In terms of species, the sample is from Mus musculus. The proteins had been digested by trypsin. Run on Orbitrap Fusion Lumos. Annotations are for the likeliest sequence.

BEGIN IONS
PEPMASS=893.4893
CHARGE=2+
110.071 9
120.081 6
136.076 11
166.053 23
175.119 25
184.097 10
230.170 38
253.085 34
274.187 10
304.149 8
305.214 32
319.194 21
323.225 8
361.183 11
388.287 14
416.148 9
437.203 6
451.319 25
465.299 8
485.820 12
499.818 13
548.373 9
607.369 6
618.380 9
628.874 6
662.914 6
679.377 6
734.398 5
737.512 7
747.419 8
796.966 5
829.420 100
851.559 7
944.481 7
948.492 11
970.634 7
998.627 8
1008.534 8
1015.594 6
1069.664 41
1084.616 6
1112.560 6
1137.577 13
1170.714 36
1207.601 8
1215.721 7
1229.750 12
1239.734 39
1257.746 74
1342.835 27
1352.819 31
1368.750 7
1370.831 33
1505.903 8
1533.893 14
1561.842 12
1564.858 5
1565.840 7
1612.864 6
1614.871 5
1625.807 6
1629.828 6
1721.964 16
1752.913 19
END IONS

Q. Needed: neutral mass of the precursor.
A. It is 1784.964 Da, since (m/z − 1.00728) × 2 gives that value.

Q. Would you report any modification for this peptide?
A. Yes. Modification list: a TMTpro tag on the N-terminus, a TMTpro tag on K1 and oxidation on M10.

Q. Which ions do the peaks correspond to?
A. 166.053 is y1 | 253.085 is y2 | 416.148 is y3 | 737.512 is b1 | 851.559 is b2 | 998.627 is b3 | 1069.664 is b4 | 1170.714 is b5 | 1257.746 is b6 | 1370.831 is b7 | 1533.893 is b8 | 1239.734 is b6-H2O | 1352.819 is b7-H2O | 970.634 is a3 | 1229.750 is a6 | 1342.835 is a7 | 1505.903 is a8 | 120.081 is immonium F | 136.076 is immonium Y | 305.214 is tag ion

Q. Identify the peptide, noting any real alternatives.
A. [TMTpro]-K[TMTpro]NFATSLYSM[Oxidation]
Assignment confidence: 0.99
Alternatives: none in contention

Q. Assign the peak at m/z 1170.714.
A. m/z 1170.714 = b5; the first 5 residues (KNFAT), charge 1+.

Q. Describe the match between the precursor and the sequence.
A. The calculated value is m/z 893.4887, and the resulting error is +0.7 ppm.